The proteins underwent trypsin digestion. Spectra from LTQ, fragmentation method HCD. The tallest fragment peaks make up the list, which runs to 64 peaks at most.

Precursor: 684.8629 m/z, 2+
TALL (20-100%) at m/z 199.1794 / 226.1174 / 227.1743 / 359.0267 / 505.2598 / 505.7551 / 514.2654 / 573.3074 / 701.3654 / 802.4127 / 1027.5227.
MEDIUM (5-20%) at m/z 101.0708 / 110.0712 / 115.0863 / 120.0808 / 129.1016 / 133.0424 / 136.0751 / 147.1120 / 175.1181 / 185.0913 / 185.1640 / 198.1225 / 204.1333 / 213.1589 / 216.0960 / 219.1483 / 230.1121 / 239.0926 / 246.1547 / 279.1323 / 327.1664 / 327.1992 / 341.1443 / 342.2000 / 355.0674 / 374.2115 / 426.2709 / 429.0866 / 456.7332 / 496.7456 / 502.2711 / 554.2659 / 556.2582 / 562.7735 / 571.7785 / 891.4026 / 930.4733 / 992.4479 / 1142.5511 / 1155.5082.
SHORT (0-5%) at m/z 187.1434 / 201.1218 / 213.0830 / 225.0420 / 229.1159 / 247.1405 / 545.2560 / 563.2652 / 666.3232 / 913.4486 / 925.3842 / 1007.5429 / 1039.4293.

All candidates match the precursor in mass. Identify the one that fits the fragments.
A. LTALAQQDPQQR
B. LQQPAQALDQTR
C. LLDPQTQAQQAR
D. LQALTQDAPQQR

Answer: C

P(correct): 0.99
Fragment ions:
  514.2654 y9++
  199.1794 a2
  1027.5227 y9
  802.4127 y7
  226.1174 internal PQ
  573.3074 y5
  505.7551 y9-NH3++
  227.1743 b2
  505.2598 y9-H2O++
  701.3654 y6
  342.2000 b3
  1142.5511 y10
  175.1181 y1
  502.2711 y4
  374.2115 y3
  101.0708 imm(Q)
  930.4733 y8
  571.7785 y10++
  341.1443 internal DPQ
  246.1547 y2
  456.7332 y8-H2O++
  198.1225 internal PQ-CO
  230.1121 internal QT
  327.1664 internal PQT
  562.7735 y10-H2O++
  229.1159 internal LD
  913.4486 y8-NH3
  201.1218 internal LD-CO
  563.2652 y10-NH3++